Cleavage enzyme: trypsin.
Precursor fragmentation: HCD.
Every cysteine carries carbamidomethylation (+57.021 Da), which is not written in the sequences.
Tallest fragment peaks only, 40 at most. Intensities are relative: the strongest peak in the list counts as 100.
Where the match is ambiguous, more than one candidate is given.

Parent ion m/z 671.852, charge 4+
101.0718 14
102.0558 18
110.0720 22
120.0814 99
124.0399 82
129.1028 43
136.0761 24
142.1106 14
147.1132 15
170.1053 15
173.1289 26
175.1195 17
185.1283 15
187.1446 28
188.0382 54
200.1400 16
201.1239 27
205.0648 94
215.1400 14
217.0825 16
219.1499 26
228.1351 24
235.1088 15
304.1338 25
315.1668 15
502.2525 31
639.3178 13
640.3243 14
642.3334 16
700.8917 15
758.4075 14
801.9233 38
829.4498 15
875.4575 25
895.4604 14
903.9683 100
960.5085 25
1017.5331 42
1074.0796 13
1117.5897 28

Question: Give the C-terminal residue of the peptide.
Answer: Lysine, written K.

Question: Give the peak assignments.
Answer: 903.9683 y(16)++; 120.0814 imm. F; 205.0648 b(2); 129.1028 y(1)-H2O; 1017.5331 y(18)++; 801.9233 y(14)++; 502.2525 y(4); 187.1446 int. LT-CO; 1117.5897 y(20)++; 201.1239 int. SI; 173.1289 int. SI-CO; 875.4575 y(15)++; 960.5085 y(17)++; 304.1338 b(3); 228.1351 int. IN; 102.0558 imm. E; 200.1400 int. IN-CO; 147.1132 y(1); 235.1088 int. FS; 315.1668 int. SIN; 700.8917 y(12)++; 215.1400 int. LT; 758.4075 y(13)++; 895.4604 y(16)-NH3++; 1074.0796 y(19)++

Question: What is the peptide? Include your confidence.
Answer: GM[Oxidation]VFSINLGFSDLTNKEGKKPEEK
Match confidence: 99%

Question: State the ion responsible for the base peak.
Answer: The peak at m/z 903.9683 belongs to y(16)++, i.e. the last 16 residues (GFSDLTNKEGKKPEEK), charge 2+.

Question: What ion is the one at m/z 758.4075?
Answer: The annotation at m/z 758.4075 is y(13)++, which stands for the last 13 residues (DLTNKEGKKPEEK), charge 2+.